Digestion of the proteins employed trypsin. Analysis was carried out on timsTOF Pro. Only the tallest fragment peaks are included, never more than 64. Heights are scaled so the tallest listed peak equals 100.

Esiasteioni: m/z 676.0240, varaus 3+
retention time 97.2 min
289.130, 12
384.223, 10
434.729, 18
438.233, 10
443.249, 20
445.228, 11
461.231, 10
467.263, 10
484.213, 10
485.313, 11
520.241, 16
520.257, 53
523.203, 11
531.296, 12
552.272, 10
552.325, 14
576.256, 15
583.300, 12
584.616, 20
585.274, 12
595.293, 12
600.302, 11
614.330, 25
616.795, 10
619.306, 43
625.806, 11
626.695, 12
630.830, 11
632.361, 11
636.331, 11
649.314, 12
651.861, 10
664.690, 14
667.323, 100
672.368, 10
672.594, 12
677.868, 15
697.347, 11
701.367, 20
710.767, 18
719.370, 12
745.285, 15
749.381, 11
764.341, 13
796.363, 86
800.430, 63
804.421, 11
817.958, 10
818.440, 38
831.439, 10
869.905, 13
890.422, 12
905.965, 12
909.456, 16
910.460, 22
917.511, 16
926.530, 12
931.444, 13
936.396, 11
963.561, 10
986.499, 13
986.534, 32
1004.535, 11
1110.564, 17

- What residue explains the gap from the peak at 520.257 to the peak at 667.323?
  Between the peaks lies a gap of 147.066, matching phenylalanine (F), for which the residue mass is 147.068.

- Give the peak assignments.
  667.323 y5, 796.363 y6, 800.430 b8-H2O, 520.257 y4, 818.440 b8, 986.534 b10-H2O, 614.330 b6-H2O, 701.367 b7-H2O, 443.249 internal SLIE, 909.456 y7, 917.511 b9, 531.296 b5, 719.370 b7, 1004.535 b10, 384.223 b4

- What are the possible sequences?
  VGVQFTSVVSLIEFVNC(cam)K [99%]

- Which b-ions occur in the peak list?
  b4, b5, b7, b8, b9 and b10.

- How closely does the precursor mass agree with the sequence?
  By calculation the m/z is 676.0274, which means an error of -5.1 ppm.

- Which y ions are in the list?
  y4, y5, y6 and y7.